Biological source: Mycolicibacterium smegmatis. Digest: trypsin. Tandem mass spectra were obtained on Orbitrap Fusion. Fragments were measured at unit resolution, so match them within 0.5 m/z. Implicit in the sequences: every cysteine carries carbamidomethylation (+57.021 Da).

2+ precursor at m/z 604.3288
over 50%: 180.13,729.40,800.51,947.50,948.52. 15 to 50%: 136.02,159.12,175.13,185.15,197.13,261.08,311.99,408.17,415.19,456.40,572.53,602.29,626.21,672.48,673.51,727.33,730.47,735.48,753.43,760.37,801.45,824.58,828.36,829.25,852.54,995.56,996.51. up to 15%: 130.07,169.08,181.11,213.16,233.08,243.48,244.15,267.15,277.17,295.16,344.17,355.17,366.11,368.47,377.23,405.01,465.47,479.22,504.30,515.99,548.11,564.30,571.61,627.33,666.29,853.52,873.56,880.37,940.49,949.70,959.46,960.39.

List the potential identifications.
IM[Oxidation]FAGPVTTVR - 99%

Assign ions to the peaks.
175.13 y1
233.08 a2
261.08 b2
408.17 b3
479.22 b4
672.48 y6
729.40 y7
730.47 y7 iso1
800.51 y8
801.45 y8 iso1
947.50 y9
948.52 y9 iso1

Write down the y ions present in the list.
y1, y6, y7, y8 and y9.

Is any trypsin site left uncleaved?
No site was missed.